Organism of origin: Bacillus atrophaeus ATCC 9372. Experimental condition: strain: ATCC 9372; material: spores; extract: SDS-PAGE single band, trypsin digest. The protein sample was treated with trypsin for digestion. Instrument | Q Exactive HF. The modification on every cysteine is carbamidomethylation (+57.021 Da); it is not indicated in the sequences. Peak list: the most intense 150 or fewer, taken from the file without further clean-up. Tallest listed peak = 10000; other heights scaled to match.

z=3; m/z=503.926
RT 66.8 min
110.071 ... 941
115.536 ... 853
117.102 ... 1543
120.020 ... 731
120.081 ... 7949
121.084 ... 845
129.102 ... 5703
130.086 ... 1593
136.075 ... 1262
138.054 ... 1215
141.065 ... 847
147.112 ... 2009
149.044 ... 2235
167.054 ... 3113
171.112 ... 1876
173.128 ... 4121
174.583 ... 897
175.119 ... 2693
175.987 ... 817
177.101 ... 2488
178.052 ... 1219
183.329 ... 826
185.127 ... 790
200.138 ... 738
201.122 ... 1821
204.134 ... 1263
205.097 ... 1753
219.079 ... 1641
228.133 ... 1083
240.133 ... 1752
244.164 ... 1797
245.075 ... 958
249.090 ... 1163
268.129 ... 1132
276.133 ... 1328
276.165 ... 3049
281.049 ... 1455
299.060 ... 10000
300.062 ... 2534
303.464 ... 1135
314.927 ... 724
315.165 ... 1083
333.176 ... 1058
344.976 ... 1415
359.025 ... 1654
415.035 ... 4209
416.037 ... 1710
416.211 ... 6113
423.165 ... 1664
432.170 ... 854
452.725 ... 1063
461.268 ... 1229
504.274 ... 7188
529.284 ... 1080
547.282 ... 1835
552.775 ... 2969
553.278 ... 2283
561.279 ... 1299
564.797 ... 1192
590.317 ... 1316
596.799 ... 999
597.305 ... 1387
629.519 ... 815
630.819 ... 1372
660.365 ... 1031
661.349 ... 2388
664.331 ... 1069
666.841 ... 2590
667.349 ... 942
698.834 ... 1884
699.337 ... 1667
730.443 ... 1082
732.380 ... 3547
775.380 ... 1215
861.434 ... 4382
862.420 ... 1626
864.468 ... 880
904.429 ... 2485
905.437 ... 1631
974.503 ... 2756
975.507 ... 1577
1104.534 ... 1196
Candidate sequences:
#1 IGFAM(ox)IEAAEKEGK	0.99
Molecular formula: C66H108N16O22S | Calculated monoisotopic mass: 1508.7545 Da | Neutral mass: 1508.756 Da | Order not fixed by the main ion series: none
Peak assignments: 120.081 is immonium F, 129.102 is y(1)-H2O, 861.434 is y(8), 732.380 is y(7), 552.775 is y(10)-NH3²⁺, 974.503 is y(9), 666.841 is y(13)-CH4SO²⁺, 661.349 is y(6), 553.278 is y(10)-NH3²⁺ M+1, 147.112 is y(1), 698.834 is y(13)²⁺, 171.112 is b(2), 699.337 is y(13)²⁺ M+1, 423.165 is int(GFAM(ox)), 130.086 is y(1)-NH3, 975.507 is y(9) M+1, 597.305 is y(11)²⁺ M+1, 276.133 is int(GFA), 590.317 is y(5), 561.279 is y(10)²⁺, 204.134 is y(2), 461.268 is y(4), 1104.534 is y(10)-NH3, 564.797 is y(11)-CH4SO²⁺, 315.165 is y(3)-H2O, 333.176 is y(3), 596.799 is y(11)²⁺, 121.084 is immonium F M+1